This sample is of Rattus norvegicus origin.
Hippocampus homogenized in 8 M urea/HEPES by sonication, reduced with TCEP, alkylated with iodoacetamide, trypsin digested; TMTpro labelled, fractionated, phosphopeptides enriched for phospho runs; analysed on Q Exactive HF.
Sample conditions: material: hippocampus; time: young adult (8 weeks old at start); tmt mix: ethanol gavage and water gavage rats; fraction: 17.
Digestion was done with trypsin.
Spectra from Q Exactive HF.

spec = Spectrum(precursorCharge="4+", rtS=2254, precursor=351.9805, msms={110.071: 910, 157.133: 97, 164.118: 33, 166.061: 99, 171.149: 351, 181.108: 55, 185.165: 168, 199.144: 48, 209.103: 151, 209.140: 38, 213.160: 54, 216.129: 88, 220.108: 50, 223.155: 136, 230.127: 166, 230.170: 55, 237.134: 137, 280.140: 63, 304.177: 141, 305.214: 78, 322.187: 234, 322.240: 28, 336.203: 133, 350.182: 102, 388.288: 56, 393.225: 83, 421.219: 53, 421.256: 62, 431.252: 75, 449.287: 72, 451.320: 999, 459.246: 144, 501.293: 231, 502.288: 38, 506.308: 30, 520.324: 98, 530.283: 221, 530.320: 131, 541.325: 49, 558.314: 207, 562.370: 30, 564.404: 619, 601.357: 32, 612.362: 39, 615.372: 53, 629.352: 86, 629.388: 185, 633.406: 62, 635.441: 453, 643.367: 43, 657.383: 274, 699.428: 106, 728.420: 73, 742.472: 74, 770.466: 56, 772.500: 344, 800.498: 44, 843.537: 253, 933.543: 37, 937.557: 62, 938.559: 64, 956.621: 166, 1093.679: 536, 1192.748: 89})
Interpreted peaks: imm. H (110.071) | internal-VV-28 (171.149) | internal-AH-28 (181.108) | a2 (185.165) | internal-VV (199.144) | internal-AH (209.103) | internal-VH-28 (209.140) | b2 (213.160) | internal-VH (237.134) | internal-AHA (280.140) | whole tag (305.214) | internal-HLA (322.187) | internal-VVH (336.203) | internal-LAHA (393.225) | b8(2+) (421.256) | b4 (449.287) | y1 (451.320) | internal-HLAH (459.246) | b5 (562.370) | y2 (564.404) | b6 (633.406) | y3 (635.441) | a7 (742.472) | b7 (770.466) | y4 (772.500) | y5 (843.537) | y6 (956.621) | y7 (1093.679) | y8 (1192.748)
Match: IVVHLAHALK[TMTpro]
Estimated probability: 99%
Other possibilities: none
Mods: a TMTpro tag on K10
Theoretical neutral mass: 1403.8937 Da
Precursor mass error: -0.6 ppm
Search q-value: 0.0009
From protein: Acetyl-CoA acetyltransferase, mitochondrial (Acat1, P17764)
Residues: 391-400